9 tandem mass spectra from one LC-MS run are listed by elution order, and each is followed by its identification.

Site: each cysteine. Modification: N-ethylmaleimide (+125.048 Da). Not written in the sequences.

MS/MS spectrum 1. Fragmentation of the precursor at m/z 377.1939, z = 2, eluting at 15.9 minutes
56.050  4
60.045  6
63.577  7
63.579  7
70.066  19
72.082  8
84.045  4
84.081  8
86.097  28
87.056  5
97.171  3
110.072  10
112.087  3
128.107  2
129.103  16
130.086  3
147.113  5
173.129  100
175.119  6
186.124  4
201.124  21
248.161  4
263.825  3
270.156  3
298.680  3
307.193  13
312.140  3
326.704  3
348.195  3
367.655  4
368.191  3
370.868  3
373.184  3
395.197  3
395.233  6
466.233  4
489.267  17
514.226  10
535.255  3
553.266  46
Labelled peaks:
m/z 147.113: y1 +K
m/z 248.161: y2 +T
m/z 395.197: y3 +M[+15.9949]
m/z 466.233: y4 +A
m/z 553.266: y5 +S
m/z 201.124: b2 +SL
m/z 129.103: y1-H2O
m/z 130.086: y1-NH3
m/z 489.267: y5-CH4SO
m/z 535.255: y5-H2O
m/z 60.045: a1
m/z 173.129: a2
m/z 368.191: p-H2O 2+
m/z 84.081: K-NH3 immonium
m/z 86.097: L/I immonium
Proposed peptides:
  SLSAM[+15.9949]TK [very high]
Modified residues: oxidation on M5; Formula: C30H56N8O12S; Theoretical neutral mass: 752.3738 Da; Precursor mass error: -0.8 ppm; Neutral mass: 752.373 Da

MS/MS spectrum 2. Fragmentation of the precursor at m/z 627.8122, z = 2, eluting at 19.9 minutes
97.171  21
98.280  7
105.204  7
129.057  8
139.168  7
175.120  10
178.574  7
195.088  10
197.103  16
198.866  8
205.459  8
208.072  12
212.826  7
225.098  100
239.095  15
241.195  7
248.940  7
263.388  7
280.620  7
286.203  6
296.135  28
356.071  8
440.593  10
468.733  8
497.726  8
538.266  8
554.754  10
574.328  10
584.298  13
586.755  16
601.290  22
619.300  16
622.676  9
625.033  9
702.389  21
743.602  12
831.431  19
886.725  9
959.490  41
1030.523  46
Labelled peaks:
m/z 175.120: y1 +R
m/z 574.328: y5
m/z 702.389: y6 +Q
m/z 831.431: y7 +E
m/z 959.490: y8 +Q
m/z 1030.523: y9 +A
m/z 584.298: y10 2+ +H
m/z 225.098: b2 +SH
m/z 296.135: b3 +A
m/z 197.103: a2
m/z 619.300: p-NH3 2+
Proposed peptides:
  SHAQEQAINTR [very high]
Modified residues: none; Formula: C50H83N19O19; Theoretical neutral mass: 1253.6113 Da; Precursor mass error: -1.1 ppm; Neutral mass: 1253.610 Da

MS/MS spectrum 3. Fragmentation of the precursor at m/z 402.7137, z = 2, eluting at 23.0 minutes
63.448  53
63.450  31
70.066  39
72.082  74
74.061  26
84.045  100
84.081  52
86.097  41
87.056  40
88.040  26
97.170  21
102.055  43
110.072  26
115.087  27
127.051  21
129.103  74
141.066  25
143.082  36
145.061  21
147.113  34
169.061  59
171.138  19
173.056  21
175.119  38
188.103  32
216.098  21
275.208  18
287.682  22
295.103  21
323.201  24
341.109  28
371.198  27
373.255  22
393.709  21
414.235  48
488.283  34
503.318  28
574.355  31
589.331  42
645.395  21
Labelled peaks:
m/z 175.119: y1 +R
m/z 373.255: y3 +VV
m/z 488.283: y4 +D
m/z 589.331: y5 +T
m/z 216.098: b2 +NT
m/z 87.056: a1
m/z 188.103: a2
m/z 393.709: p-H2O 2+
m/z 72.082: V immonium
m/z 74.061: T immonium
m/z 88.040: D immonium
Proposed peptides:
  NTTDVVR [high]
Modified residues: none; Formula: C32H57N11O13; Theoretical neutral mass: 803.4137 Da; Precursor mass error: -1.1 ppm; Neutral mass: 803.413 Da

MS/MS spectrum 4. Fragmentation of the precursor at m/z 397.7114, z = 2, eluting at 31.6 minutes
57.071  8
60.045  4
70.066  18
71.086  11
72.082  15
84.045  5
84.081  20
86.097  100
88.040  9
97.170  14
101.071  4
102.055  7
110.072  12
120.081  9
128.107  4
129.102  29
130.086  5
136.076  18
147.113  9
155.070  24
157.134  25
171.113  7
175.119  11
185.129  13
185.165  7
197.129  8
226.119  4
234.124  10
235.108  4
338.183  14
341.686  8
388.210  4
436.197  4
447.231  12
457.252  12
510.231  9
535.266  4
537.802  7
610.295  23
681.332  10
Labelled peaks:
m/z 175.119: y1 +R
m/z 447.231: y4 +TNG
m/z 610.295: y5 +Y
m/z 681.332: y6 +A
m/z 185.129: b2 +LA
m/z 157.134: a2
m/z 235.108: internal AY
m/z 86.097: L/I immonium
m/z 136.076: Y immonium
Proposed peptides:
  LAYTNGR [high]
Modified residues: none; Formula: C34H55N11O11; Theoretical neutral mass: 793.4083 Da; Precursor mass error: -0.0 ppm; Protein match: 5'-3' exoribonuclease 1 (pcm, Q9XZU2); Neutral mass: 793.408 Da

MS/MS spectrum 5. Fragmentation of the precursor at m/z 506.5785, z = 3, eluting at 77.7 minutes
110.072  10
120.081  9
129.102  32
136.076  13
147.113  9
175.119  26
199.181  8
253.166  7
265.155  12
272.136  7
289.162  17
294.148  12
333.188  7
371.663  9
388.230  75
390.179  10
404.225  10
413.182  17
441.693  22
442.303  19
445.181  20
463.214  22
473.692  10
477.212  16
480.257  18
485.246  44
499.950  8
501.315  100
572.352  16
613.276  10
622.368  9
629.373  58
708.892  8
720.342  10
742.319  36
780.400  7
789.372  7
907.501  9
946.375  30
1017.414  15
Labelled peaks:
m/z 175.119: y1 +R
m/z 289.162: y2 +N
m/z 388.230: y3 +V
m/z 501.315: y4 +I
m/z 572.352: y5 +A
m/z 629.373: y6 +G
m/z 613.276: b4
m/z 742.319: b5 +E
m/z 371.663: b5 2+
m/z 445.181: b6 2+ +M[+15.9949]
m/z 946.375: b7 +G
m/z 473.692: b7 2+
m/z 1017.414: b8 +A
m/z 272.136: y2-NH3
m/z 253.166: b2-NH3
m/z 485.246: p-CH4SO 3+
Proposed peptides:
  LRDCEM[+15.9949]GAIVNR [very high]
Modified residues: oxidation on M6; Formula: C61H104N20O21S2; Theoretical neutral mass: 1516.7126 Da; Precursor mass error: +0.7 ppm; Neutral mass: 1516.714 Da

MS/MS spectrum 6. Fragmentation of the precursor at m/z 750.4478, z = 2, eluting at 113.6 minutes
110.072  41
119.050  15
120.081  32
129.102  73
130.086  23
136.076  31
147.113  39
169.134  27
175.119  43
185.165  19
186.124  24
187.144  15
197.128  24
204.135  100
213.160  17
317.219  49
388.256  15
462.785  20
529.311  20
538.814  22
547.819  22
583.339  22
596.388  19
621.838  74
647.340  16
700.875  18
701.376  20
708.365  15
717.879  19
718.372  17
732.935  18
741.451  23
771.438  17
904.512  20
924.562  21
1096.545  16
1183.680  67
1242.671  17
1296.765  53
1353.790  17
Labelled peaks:
m/z 147.113: y1 +K
m/z 204.135: y2 +G
m/z 317.219: y3 +I
m/z 388.256: y4 +A
m/z 904.512: y10
m/z 596.388: b6
m/z 924.562: b10
m/z 462.785: b10 2+
m/z 1183.680: b13 +STA
m/z 1296.765: b14 +I
m/z 1353.790: b15 +G
m/z 129.102: y1-H2O
m/z 130.086: y1-NH3
m/z 186.124: y2-H2O
m/z 547.819: b12-H2O 2+
m/z 583.339: b13-H2O 2+
m/z 741.451: p-H2O 2+
m/z 185.165: internal VI-CO
m/z 213.160: internal VI
Proposed peptides:
  ARGVVIGTGLSTAIGK [high]
Modified residues: none; Formula: C65H118N20O20; Theoretical neutral mass: 1498.8831 Da; Precursor mass error: -1.4 ppm; Protein match: Calcium-transporting ATPase sarcoplasmic/endoplasmic reticulum type (SERCA, P22700); Neutral mass: 1498.881 Da

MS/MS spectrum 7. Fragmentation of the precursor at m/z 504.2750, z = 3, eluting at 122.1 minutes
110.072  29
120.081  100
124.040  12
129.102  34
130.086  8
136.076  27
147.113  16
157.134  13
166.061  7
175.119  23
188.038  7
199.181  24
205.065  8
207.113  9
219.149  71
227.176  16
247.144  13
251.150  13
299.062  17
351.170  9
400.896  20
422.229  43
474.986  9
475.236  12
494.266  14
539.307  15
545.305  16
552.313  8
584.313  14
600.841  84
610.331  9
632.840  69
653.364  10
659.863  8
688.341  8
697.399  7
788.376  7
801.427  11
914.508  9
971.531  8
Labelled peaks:
m/z 147.113: y1 +K
m/z 351.170: y3 +GM[+15.9949]
m/z 584.313: y10 2+
m/z 632.840: y11 2+ +P
m/z 422.229: y11 3+
m/z 247.144: b2 +FV
m/z 129.102: y1-H2O
m/z 130.086: y1-NH3
m/z 552.313: y10-CH4SO 2+
m/z 600.841: y11-CH4SO 2+
m/z 219.149: a2
m/z 688.341: internal PGDRYV
m/z 120.081: F immonium
m/z 136.076: Y immonium
Proposed peptides:
  FVPGDRYVLLGM[+15.9949]K [high]
Modified residues: oxidation on M12; Formula: C70H111N17O18S; Theoretical neutral mass: 1509.8014 Da; Precursor mass error: +1.2 ppm; Protein match: GH01043p (Dmel\CG8064, Q9VE98); Neutral mass: 1509.803 Da

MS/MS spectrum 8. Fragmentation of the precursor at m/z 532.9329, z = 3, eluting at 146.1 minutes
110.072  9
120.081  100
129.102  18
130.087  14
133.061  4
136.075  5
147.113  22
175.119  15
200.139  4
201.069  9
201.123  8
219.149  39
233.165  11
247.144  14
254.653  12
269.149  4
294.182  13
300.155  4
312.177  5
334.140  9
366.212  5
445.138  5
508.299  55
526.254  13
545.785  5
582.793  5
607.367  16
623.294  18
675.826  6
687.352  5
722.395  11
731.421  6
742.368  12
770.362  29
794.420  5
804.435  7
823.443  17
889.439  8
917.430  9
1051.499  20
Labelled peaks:
m/z 175.119: y1 +R
m/z 312.177: y2 +H
m/z 508.299: y4 +PV
m/z 254.653: y4 2+
m/z 607.367: y5 +V
m/z 722.395: y6 +D
m/z 823.443: y7 +T
m/z 1051.499: y8 +C
m/z 526.254: y8 2+
m/z 582.793: y9 2+ +I
m/z 675.826: y11 2+ +AD
m/z 247.144: b2 +VF
m/z 219.149: a2
m/z 300.155: internal ADI
m/z 334.140: internal FAD
m/z 445.138: internal CTD
m/z 110.072: H immonium
m/z 120.081: F immonium
Proposed peptides:
  VFADICTDVPVHR [very high]
Modified residues: only the fixed ones; Formula: C71H109N19O21S; Theoretical neutral mass: 1595.7766 Da; Precursor mass error: +0.2 ppm; Protein match: HEAT repeat-containing protein 1 homolog (Heatr1, Q9VM75); Neutral mass: 1595.777 Da

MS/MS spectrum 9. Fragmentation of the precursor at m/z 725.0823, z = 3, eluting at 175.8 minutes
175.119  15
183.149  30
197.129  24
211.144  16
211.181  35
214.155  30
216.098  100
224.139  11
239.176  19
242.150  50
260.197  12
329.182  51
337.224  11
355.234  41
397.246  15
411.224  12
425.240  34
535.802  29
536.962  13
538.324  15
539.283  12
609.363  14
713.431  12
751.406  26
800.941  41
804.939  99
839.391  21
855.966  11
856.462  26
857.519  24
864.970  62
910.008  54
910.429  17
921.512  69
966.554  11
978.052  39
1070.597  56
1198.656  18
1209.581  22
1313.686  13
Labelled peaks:
m/z 175.119: y1 +R
m/z 1070.597: y11
m/z 535.802: y11 2+
m/z 1198.656: y13 +GA
m/z 1313.686: y14 +D
m/z 804.939: y17 2+ +PVV
m/z 910.008: y19 2+ +PI
m/z 966.554: y20 2+ +I
m/z 242.150: b2 +QL
m/z 355.234: b3 +I
m/z 224.139: b2-H2O
m/z 337.224: b3-H2O
m/z 214.155: a2
m/z 216.098: internal TGG
m/z 411.224: internal PVVD
m/z 539.283: internal PVVDGA
Proposed peptides:
  QLIPIPVVDGAPTGGVAEVGKR [high]
Modified residues: none; Formula: C97H165N27O29; Theoretical neutral mass: 2172.2267 Da; Precursor mass error: -0.7 ppm; Protein match: Zinc finger protein swm (swm, Q9VIV2); Neutral mass: 2172.225 Da

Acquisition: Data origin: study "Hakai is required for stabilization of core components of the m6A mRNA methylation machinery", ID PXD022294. Source organism: Drosophila melanogaster. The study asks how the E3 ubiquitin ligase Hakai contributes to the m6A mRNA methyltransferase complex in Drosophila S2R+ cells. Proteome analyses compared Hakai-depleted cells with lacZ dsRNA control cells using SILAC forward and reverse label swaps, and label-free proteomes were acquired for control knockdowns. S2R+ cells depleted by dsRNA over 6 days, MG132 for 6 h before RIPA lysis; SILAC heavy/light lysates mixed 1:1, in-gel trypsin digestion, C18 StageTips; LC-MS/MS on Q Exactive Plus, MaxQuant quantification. Experimental condition: strain: S2R+; material: cells; genotype: control knockdown (lacZ dsRNA). The sample was digested using trypsin. Instrument: Q Exactive Plus (fragmentation by HCD).